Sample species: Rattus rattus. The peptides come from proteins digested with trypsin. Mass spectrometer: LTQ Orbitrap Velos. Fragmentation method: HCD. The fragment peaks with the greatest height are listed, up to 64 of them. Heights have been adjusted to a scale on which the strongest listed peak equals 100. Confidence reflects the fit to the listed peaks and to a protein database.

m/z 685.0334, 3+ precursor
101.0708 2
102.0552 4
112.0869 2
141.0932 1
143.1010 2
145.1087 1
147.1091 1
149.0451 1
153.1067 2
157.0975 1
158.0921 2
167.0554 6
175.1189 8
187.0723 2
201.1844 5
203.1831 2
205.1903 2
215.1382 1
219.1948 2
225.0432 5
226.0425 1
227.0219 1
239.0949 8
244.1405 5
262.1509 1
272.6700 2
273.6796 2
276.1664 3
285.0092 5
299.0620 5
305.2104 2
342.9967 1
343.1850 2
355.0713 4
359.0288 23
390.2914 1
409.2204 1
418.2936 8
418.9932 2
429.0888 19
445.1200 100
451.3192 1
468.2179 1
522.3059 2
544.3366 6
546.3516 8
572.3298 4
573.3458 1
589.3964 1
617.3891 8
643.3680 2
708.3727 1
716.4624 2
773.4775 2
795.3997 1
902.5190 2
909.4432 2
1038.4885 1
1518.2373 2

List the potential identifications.
1. (+304.21)-LQAVGELENSGELFSR (99%)

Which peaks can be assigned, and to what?
* 175.1189 = y1+
* 262.1509 = y2+
* 409.2204 = y3+
* 522.3059 = y4+
* 708.3727 = y6+
* 795.3997 = y7+
* 909.4432 = y8+
* 1038.4885 = y9+
* 418.2936 = b1+
* 546.3516 = b2+
* 617.3891 = b3+
* 716.4624 = b4+
* 773.4775 = b5+
* 902.5190 = b6+
* 158.0921 = y1-NH3+
* 244.1405 = y2-H2O+
* 390.2914 = a1+
* 589.3964 = a3+
* 101.0708 = Imm-Q
* 102.0552 = Imm-E
* 112.0869 = Imm-R-NH3
* 305.2104 = intact tag